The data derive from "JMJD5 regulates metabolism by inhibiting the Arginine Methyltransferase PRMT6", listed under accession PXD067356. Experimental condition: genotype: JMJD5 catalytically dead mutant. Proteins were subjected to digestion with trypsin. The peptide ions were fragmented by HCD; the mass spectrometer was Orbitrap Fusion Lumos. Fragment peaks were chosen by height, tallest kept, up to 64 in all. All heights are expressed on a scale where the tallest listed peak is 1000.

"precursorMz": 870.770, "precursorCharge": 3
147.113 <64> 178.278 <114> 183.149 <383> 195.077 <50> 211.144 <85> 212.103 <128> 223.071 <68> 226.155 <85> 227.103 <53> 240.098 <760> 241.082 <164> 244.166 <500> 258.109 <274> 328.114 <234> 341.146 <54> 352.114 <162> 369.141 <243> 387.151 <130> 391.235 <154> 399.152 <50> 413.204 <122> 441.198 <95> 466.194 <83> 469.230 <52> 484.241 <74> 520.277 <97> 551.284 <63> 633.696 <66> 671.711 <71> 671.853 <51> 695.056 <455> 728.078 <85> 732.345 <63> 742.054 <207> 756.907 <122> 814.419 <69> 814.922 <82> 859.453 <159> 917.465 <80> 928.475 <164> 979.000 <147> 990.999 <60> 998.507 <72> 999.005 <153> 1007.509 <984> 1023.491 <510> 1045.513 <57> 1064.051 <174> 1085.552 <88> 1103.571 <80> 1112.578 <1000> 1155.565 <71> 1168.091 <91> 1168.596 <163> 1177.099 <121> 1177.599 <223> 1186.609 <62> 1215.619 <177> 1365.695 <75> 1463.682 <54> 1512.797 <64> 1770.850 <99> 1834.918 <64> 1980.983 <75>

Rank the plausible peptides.
1) EQEPIGTDLDAVRTPEPLEEFPK [0.99]

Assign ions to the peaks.
y1 147.113, int(PI-CO) 183.149, int(PI) 211.144, y2-H2O 226.155, int(EP) 227.103, b2-H2O 240.098, b2-NH3 241.082, y2 244.166, b2 258.109, b3-H2O 369.141, b3 387.151, y3 391.235, b4-H2O 466.194, int(EPLE) 469.230, int(PIGTD) 484.241, y4 520.277, y11(2+) 671.853, y20(3+) 742.054, y13(2+) 756.907, y14(2+) 814.419, y14(2+) 13C 814.922, y7 859.453, y16(2+) 928.475, y17(2+) 979.000, y18-H2O(2+) 998.507, y18-NH3(2+) 999.005, y18(2+) 1007.509, y19(2+) 1064.051, y9 1085.552, y20-H2O(2+) 1103.571, y20(2+) 1112.578, y21-H2O(2+) 1168.091, y10-H2O 1168.596, y21(2+) 1177.099, y21(2+) 13C 1177.599, y10 1186.609, y13 1512.797